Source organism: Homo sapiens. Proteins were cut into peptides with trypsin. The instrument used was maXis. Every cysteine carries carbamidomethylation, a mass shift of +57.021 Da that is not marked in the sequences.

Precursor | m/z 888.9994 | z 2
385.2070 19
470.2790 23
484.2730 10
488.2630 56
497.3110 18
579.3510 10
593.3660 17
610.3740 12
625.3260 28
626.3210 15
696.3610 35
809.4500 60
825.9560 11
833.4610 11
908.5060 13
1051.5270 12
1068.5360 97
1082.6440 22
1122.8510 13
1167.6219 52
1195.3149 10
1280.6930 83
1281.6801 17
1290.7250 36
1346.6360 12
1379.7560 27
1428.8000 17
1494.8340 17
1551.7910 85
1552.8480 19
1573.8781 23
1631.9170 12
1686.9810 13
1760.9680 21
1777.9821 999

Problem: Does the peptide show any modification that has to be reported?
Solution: Modifications to report: none.

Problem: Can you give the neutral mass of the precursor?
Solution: By the relation M = (m/z − 1.00728) × 2, M is 1775.984 Da.

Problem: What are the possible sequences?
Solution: LLGNVLVCVLAHHFGK (confidence 99%)

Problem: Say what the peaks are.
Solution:
* 488.2630 = y4
* 625.3260 = y5 +H
* 696.3610 = y6 +A
* 809.4500 = y7 +L
* 908.5060 = y8 +V
* 1068.5360 = y9 +C
* 1167.6219 = y10 +V
* 1280.6930 = y11 +L
* 1379.7560 = y12 +V
* 497.3110 = b5
* 1573.8781 = b14
* 1051.5270 = y9-NH3
* 593.3660 = b6-NH3

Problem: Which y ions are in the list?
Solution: y4, y5, y6, y7, y8, y9, y10, y11 and y12.